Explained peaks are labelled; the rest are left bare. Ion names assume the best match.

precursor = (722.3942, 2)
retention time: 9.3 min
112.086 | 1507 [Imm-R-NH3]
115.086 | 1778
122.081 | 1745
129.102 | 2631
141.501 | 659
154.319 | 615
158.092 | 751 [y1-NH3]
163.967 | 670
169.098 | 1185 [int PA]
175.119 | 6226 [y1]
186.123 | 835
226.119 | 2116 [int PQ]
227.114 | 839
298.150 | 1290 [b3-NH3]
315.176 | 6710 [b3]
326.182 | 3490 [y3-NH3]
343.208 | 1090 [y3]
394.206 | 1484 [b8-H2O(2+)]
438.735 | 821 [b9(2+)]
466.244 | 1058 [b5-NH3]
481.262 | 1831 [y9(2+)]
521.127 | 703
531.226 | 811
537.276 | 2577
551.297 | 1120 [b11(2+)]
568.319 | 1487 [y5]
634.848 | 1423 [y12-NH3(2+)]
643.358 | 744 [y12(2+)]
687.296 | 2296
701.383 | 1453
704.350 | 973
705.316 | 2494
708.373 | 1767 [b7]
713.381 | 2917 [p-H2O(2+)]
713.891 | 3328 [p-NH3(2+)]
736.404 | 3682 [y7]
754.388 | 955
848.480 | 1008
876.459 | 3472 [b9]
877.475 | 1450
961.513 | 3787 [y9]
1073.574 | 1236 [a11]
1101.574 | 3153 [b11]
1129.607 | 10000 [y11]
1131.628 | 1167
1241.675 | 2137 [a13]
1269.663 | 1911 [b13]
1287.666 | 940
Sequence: ASRPAPQPAPQPAR [confident]
Modifications: none
Mass error: -0.3 ppm
Bond coverage: 7 of 13
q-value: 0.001
Order not fixed by the main ion series: A1-S2, P4-A5, P6-Q7, P8-A9, P10-Q11, P12-A13

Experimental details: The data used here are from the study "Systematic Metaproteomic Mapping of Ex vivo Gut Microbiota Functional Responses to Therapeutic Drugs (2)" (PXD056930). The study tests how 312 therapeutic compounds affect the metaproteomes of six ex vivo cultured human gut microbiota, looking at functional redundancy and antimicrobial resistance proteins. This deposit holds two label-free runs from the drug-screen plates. Sample conditions: organism: human gut metagenome; material: feces (ex vivo cultured gut microbiota). Cleavage enzyme: trypsin. Spectra from Orbitrap Exploris 480, fragmentation method HCD.